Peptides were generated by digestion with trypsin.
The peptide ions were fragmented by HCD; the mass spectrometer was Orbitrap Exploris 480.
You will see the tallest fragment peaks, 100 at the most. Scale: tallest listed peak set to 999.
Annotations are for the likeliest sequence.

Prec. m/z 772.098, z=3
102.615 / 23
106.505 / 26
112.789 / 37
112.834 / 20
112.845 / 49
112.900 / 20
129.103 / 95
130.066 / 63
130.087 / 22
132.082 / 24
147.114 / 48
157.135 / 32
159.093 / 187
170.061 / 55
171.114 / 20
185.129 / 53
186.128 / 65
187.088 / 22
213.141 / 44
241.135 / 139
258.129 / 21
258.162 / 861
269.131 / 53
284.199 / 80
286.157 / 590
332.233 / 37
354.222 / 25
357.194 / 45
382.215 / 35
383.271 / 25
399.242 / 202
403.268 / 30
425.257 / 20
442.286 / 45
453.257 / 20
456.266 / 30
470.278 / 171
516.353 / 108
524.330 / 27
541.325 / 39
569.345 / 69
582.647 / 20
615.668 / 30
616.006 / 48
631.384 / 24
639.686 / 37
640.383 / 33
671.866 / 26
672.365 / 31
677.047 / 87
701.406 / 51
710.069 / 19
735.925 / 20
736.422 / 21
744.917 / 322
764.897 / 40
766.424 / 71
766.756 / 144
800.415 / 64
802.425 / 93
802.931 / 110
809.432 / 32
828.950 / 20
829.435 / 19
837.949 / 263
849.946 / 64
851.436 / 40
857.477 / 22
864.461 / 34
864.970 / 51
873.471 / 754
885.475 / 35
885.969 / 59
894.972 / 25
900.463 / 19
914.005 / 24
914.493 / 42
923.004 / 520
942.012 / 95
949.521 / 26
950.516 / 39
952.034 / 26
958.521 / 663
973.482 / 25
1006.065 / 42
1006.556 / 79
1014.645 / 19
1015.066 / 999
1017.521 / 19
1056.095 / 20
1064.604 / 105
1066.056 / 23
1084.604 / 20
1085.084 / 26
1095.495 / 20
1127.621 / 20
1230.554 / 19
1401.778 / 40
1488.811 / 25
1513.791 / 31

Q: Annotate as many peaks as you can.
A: [(147.11, "y1"), (332.23, "y3"), (403.27, "y4"), (516.35, "y5"), (631.38, "y6"), (857.48, "y8"), (1401.78, "y12"), (701.41, "y12(2+)"), (1488.81, "y13"), (744.92, "y13(2+)"), (802.43, "y14(2+)"), (837.95, "y15(2+)"), (873.47, "y16(2+)"), (923.00, "y17(2+)"), (958.52, "y18(2+)"), (1015.07, "y19(2+)"), (677.05, "y19(3+)"), (1064.60, "y20(2+)"), (710.07, "y20(3+)"), (286.16, "b2"), (399.24, "b3"), (470.28, "b4"), (569.35, "b5"), (640.38, "b6"), (1084.60, "b20(2+)"), (129.10, "y1-H2O"), (130.09, "y1-NH3"), (735.93, "y13-H2O(2+)"), (828.95, "y15-H2O(2+)"), (829.44, "y15-NH3(2+)"), (864.46, "y16-H2O(2+)"), (864.97, "y16-NH3(2+)"), (914.01, "y17-H2O(2+)"), (914.49, "y17-NH3(2+)"), (949.52, "y18-H2O(2+)"), (1006.07, "y19-H2O(2+)"), (1006.56, "y19-NH3(2+)"), (1056.10, "y20-NH3(2+)"), (258.16, "a2"), (442.29, "a4"), (766.42, "prec-NH3(3+)"), (157.14, "internal LA-CO"), (171.11, "internal AV"), (185.13, "internal LA"), (284.20, "internal VLA"), (159.09, "W immonium"), (736.42, "y13-H2O(2+) 13C"), (766.76, "prec-NH3(3+) 13C"), (802.93, "y14(2+) 13C")]

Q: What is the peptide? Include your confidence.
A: WVLAVAADSPYKRPEDLAGKK (0.99)